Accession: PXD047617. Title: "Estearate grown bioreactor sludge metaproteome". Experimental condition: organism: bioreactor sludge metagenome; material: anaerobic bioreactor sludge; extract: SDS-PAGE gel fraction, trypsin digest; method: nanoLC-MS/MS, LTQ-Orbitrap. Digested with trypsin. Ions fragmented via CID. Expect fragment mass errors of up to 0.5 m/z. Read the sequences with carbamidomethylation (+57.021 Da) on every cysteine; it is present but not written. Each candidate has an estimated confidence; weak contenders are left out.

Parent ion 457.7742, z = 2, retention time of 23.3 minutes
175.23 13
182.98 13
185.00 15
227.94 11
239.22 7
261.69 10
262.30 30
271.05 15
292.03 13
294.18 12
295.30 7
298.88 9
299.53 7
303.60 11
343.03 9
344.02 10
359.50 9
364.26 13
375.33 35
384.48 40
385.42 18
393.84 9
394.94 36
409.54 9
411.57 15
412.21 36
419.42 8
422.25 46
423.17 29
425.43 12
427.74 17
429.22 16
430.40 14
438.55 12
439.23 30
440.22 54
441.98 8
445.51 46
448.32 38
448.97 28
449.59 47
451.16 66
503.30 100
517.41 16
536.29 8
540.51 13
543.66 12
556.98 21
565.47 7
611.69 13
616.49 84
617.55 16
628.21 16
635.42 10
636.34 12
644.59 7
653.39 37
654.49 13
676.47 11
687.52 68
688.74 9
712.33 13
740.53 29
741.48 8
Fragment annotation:
175.23: y1
262.30: y2
375.33: y3
503.30: y4
616.49: y5
687.52: y6
393.84: y7 2+
422.25: y8 2+
412.21: b5
653.39: b7
740.53: b8
635.42: b7-H2O
448.32: prec-H2O 2+
617.55: y5 M+1
654.49: b7 M+1
741.48: b8 M+1
Candidate: AGVAIQLSR (99%)
Modifications: none
Molecular formula: C39H71N13O12
Backbone bonds with an ion: 8 of 8
Precursor neutral mass: 913.534 Da
Residues the ladder does not order: none